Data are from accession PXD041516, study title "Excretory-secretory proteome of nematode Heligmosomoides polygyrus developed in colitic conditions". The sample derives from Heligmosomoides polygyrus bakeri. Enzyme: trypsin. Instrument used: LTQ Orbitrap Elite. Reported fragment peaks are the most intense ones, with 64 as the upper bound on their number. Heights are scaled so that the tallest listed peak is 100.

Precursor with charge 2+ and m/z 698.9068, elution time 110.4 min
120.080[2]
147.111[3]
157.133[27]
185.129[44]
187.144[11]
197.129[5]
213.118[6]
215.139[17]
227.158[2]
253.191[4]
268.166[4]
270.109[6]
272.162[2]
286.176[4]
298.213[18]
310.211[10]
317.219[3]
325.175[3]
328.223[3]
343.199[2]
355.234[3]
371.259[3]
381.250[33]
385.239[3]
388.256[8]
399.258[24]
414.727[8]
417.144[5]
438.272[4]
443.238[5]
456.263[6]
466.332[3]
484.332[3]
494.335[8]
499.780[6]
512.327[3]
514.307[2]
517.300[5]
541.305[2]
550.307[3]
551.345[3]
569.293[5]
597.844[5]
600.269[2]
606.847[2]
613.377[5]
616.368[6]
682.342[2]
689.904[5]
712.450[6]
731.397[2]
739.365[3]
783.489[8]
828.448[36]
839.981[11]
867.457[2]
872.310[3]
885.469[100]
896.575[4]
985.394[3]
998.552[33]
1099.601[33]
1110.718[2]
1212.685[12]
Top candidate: AILTLGPDVEAGLK
Conf.: 99%
Modifications: none | Intensity explained: 81% | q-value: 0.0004 | From protein: Lipocln_cytosolic_FA-bd_dom domain-containing protein (HPBE_LOCUS12866, A0A183FWN1) | Residues: 24-37 | Protein's organism: Heligmosomoides polygyrus | Neutral mass: 1395.799 Da | Specificity: one end was not made by the enzyme | Order taken from the database: A1-I2, G12-L13
What each peak is: 885.469 [y9+] | 185.129 [b2+] | 828.448 [y8+] | 381.250 [b4-H2O+] | 998.552 [y10+] | 1099.601 [y11+] | 157.133 [a2+] | 399.258 [b4+] | 298.213 [b3+] | 215.139 [internal-LT] | 1212.685 [y12+] | 187.144 [internal-LT-CO] | 310.211 [internal-ILT-H2O] | 414.727 [y8++] | 388.256 [y4+] | 494.335 [b5-H2O+] | 499.780 [y10++] | 270.109 [internal-GPD] | 616.368 [y6+] | 597.844 [y12-H2O++] | 197.129 [internal-LT-H2O] | 517.300 [y5+] | 689.904 [p-H2O++] | 443.238 [y9++] | 268.166 [internal-LGP] | 317.219 [y3+] | 550.307 [y11++] | 328.223 [internal-ILT] | 147.111 [y1+] | 541.305 [y11-H2O++] | 606.847 [y12++] | 731.397 [y7+] | 272.162 [internal-TLG] | 867.457 [y9-H2O+]